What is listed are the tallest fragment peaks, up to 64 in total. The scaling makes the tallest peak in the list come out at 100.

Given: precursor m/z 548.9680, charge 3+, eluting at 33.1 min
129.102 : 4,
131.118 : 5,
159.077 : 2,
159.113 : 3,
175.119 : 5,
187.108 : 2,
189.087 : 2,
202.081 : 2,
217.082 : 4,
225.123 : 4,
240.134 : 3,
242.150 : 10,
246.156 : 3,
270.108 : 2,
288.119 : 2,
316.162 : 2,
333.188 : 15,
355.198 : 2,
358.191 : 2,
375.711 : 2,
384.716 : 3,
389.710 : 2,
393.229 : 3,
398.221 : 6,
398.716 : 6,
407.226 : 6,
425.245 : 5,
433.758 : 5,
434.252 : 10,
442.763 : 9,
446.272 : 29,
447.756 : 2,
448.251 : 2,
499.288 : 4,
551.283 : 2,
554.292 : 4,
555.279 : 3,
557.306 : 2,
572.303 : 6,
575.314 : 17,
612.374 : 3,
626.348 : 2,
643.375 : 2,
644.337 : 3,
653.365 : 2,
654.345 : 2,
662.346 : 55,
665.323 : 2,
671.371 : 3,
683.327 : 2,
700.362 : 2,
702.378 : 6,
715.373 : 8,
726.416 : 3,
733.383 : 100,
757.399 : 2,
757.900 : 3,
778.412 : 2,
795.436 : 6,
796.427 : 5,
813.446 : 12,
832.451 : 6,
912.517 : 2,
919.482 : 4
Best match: LQKELNSVASELSAR
Match confidence: confident
Formula: C69H121N21O25
Calculated monoisotopic mass: 1643.8842 Da
Intensity explained: 81%
Backbone bonds with an ion: 12 of 14
Identified fragments:
- y1, 175.119
- y2, 246.156
- y3, 333.188
- y4, 446.272
- y5, 575.314
- y6, 662.346
- y7, 733.383
- y8, 832.451
- y9, 919.482
- y13++, 702.378
- b2, 242.150
- b4, 499.288
- b5, 612.374
- b6, 726.416
- b7, 813.446
- b7++, 407.226
- b8, 912.517
- y3-NH3, 316.162
- y5-H2O, 557.306
- y6-H2O, 644.337
- y7-H2O, 715.373
- y7-H2O++, 358.191
- y14-H2O++, 757.399
- y14-NH3++, 757.900
- b2-NH3, 225.123
- b6-NH3++, 355.198
- b7-H2O, 795.436
- b7-NH3, 796.427
- b7-H2O++, 398.221
- b7-NH3++, 398.716
- b8-H2O++, 447.756
- b8-NH3++, 448.251
- internal AS, 159.077
- internal SV-CO, 159.113
- internal SV, 187.108
- internal SE-CO, 189.087
- internal NS, 202.081
- internal SE, 217.082
- internal ASE-H2O, 270.108
- internal ASE, 288.119

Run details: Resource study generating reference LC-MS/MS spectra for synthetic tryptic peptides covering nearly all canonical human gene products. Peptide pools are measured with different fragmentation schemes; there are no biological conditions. The sample: run type: standard. Fragmentation: HCD. Origin: chemical peptide synthesis.